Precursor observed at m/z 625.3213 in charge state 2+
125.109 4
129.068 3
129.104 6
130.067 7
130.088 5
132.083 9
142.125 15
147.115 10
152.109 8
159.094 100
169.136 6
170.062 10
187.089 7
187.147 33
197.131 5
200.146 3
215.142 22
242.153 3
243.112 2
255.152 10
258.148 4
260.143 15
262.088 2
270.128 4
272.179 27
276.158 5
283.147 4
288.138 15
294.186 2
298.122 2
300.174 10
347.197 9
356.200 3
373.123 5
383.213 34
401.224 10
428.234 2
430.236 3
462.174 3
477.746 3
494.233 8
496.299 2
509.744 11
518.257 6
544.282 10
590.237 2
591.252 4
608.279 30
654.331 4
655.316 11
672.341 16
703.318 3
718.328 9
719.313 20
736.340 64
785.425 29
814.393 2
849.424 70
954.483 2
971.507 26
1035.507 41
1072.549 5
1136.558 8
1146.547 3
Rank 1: LTWLQNM[Oxidation]AEK
Posterior probability: 99%
Mods: oxidation on M7 | Formula: C55H88N14O17S | Theoretical neutral mass: 1248.6173 Da | Matched intensity: 84% | Protein match: Dedicator of cytokinesis protein 8 (DOCK8, Q8NF50) | Protein positions: 1642-1651 | Organism: Homo sapiens | Order not fixed by the main ion series: none
What each peak is: 159.094 = imm(W); 849.424 = y7; 736.340 = y6; 1035.507 = y8; 383.213 = b3-H2O; 187.147 = a2; 608.279 = y5; 785.425 = y7-CH4SO; 272.179 = internal WL-CO; 971.507 = y8-CH4SO; 215.142 = b2; 719.313 = y6-NH3; 672.341 = y6-CH4SO; 288.138 = internal TW; 260.143 = internal TW-CO; 509.744 = y8-NH3++; 401.224 = b3; 300.174 = internal WL; 147.115 = y1; 544.282 = y5-CH4SO; 347.197 = y3; 718.328 = y6-H2O; 1136.558 = y9; 494.233 = y4; 518.257 = y8++; 129.104 = y1-H2O; 197.131 = b2-H2O; 130.088 = y1-NH3; 276.158 = y2; 258.148 = y2-H2O; 270.128 = internal TW-H2O; 591.252 = y5-NH3; 462.174 = internal NM[Oxidation]AE; 430.236 = y4-CH4SO; 356.200 = internal LQN; 242.153 = internal LQ; 496.299 = b4-H2O; 262.088 = internal NM[Oxidation]; 243.112 = internal QN; 428.234 = internal WLQ

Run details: The sample originates from Homo sapiens. Digestion enzyme: trypsin. The technique used to fragment the peptides was HCD.